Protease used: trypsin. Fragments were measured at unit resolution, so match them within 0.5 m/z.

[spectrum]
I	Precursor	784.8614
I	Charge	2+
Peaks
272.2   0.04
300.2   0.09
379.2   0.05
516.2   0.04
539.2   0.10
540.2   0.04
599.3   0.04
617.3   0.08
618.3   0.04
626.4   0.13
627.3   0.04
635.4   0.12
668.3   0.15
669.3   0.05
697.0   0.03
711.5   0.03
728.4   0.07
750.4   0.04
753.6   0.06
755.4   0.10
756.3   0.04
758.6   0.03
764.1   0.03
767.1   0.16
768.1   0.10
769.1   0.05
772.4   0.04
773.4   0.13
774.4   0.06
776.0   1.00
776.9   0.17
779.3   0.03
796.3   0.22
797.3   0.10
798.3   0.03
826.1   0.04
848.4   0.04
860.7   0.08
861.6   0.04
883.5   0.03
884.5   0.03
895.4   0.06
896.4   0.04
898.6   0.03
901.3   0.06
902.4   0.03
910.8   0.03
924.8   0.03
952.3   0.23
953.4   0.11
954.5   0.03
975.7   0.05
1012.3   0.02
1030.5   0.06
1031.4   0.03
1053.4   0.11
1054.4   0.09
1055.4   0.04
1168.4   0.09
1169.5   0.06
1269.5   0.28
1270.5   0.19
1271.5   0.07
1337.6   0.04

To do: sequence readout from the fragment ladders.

Neutral mass 1567.708 Da (precursor m/z 784.8614, 2+).

y series (read from the C-terminus; start 19.018, water plus a proton):
y 379.2: +360.2 = a gap of unknown composition
y 539.2: +160.0 = C(+57.02)
y 668.3: +129.1 = E
y 796.3: +128.0 = K/Q
y 895.4: +99.1 = V
y 952.3: +56.9 = G
y 1053.4: +101.1 = T
y 1168.4: +115.0 = D
y 1269.5: +101.1 = T
From: last y ion; to: whole peptide (MH+); difference: 299.2 = maybe L/I + W; order not shown

The b-ion series, read from the N-terminus, with a start of 1.007 (one proton):
b2 300.2: +299.2 = maybe L/I + W; order not shown
b4 516.2: +216.0 = maybe D + T, or E + S; order not shown
b5 617.3: +101.1 = T
b 773.4: +156.1 = maybe R, or G + V; order not shown
b 901.3: +127.9 = K/Q
b 1030.5: +129.2 = E
b 1337.6: +307.1 = maybe C(+57.02) + F, or C(+57.02) + M(+15.99); order not shown
Beyond the last b ion, up to the whole peptide (MH+, less water): 213.1 = maybe G + R, or N + V; order not shown

Joining the ladders at b 1337.6 and y 379.2: 147.1 = F

Combined: [gap 299.2]TDTGV(K/Q)EC(cam)F[gap 213.1]. These steps give only the mass of each gap.

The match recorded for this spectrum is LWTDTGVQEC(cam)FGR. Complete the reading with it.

Gap 299.2 -> LW (299.163)
Gap 213.1 -> GR (213.123)
Whole peptide: calculated 1567.709 Da, measured 1567.708.

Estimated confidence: firm, 99%
Explained peaks: 379.2 -> y3+, 539.2 -> y4+, 668.3 -> y5+, 796.3 -> y6+, 895.4 -> y7+, 952.3 -> y8+, 1053.4 -> y9+, 1168.4 -> y10+, 1269.5 -> y11+, 635.4 -> y11++, 728.4 -> y12++, 300.2 -> b2+, 516.2 -> b4+, 617.3 -> b5+, 773.4 -> b7+, 901.3 -> b8+, 1030.5 -> b9+, 1337.6 -> b11+, 779.3 -> y6-NH3+, 626.4 -> y11-H2O++, 599.3 -> b5-H2O+, 755.4 -> b7-H2O+, 883.5 -> b8-H2O+, 1012.3 -> b9-H2O+, 272.2 -> a2+, 776.0 -> prec-H2O++, 540.2 -> y4+ iso1, 618.3 -> b5+ iso1, 669.3 -> y5+ iso1, 756.3 -> b7-H2O+ iso1, 774.4 -> b7+ iso1, 797.3 -> y6+ iso1, 902.4 -> b8+ iso1, 953.4 -> y8+ iso1, 1031.4 -> b9+ iso1, 1054.4 -> y9+ iso1, 1169.5 -> y10+ iso1, 1270.5 -> y11+ iso1